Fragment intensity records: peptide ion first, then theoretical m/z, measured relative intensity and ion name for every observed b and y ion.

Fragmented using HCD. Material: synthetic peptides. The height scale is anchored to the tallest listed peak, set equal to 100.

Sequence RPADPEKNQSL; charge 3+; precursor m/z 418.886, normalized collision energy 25
815.4258 <4> [y7]
794.4155 <4> [b7]
718.3730 <5> [y6]
666.3206 <19> [b6]
589.3304 <16> [y5]
562.2782 <18> [b10++]
537.2780 <12> [b5]
518.7621 <25> [b9++]
501.2485 <6> [y9++]
461.2354 <1> [y4]
454.7329 <6> [b8++]
440.2252 <100> [b4]
408.2165 <22> [y7++]
397.7114 <1> [b7++]
333.6639 <6> [b6++]
325.1983 <14> [b3]
269.1426 <4> [b5++]
254.1611 <9> [b2]
220.6162 <6> [b4++]
219.1339 <11> [y2]
132.1019 <22> [y1]

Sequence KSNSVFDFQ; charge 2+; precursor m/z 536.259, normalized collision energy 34
925.4414 <10> [b8]
778.3730 <48> [b7]
742.3406 <1> [y6]
663.3461 <13> [b6]
556.2402 <3> [y4]
516.2776 <21> [b5]
463.2243 <1> [b8++]
417.2092 <5> [b4]
409.1718 <3> [y3]
330.1772 <3> [b3]
294.1448 <31> [y2]
216.1343 <2> [b2]
147.0764 <100> [y1]

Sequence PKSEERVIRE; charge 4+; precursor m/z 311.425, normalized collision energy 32
516.3140 <39> [y4]
509.2698 <100> [y8++]
465.7538 <17> [y7++]
417.2456 <48> [y3]
401.2325 <76> [y6++]
364.1903 <7> [b6++]
336.7112 <78> [y5++]
313.1870 <4> [b3]
304.1616 <53> [y2]
243.1293 <4> [b6+++]
226.1550 <12> [b2]
209.1264 <3> [y3++]
148.0604 <9> [y1]
113.5811 <3> [b2++]